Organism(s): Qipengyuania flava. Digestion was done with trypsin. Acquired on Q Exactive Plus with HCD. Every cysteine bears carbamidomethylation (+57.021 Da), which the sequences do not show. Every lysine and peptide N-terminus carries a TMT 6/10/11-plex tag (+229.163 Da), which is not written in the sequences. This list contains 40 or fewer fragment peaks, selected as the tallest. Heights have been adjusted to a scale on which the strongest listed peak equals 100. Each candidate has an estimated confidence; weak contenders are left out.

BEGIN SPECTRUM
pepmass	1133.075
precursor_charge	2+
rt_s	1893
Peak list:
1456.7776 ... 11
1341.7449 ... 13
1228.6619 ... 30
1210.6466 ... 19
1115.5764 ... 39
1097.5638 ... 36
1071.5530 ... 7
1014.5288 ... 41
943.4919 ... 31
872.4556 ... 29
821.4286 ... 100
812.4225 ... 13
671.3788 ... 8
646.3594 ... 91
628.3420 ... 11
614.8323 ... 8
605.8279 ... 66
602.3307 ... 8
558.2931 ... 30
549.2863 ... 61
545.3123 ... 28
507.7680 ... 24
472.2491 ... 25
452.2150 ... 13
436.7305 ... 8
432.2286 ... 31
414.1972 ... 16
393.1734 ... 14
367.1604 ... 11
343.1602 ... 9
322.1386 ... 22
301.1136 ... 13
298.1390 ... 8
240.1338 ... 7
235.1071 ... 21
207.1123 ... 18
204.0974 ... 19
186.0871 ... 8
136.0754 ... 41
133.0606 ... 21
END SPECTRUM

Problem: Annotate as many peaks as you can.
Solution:
133.0606 y1
204.0974 y2
367.1604 y3
432.2286 b2
545.3123 b3
646.3594 b4
872.4556 b6
943.4919 b7
1014.5288 b8
1115.5764 b9
1228.6619 b10
1341.7449 b11
1456.7776 b12
186.0871 y2-H2O
1097.5638 b9-H2O
1210.6466 b10-H2O
207.1123 internal-AY-CO
235.1071 internal-AY
298.1390 internal-PEA
301.1136 internal-DNA
322.1386 internal-SAY
343.1602 internal-LDN
393.1734 internal-SAYA
414.1972 internal-LDNA
136.0754 immonium Y

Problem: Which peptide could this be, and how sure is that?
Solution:
#1 SDITPEAATILDNAVSAYAN - almost certain, 99%

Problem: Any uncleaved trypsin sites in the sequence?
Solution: No.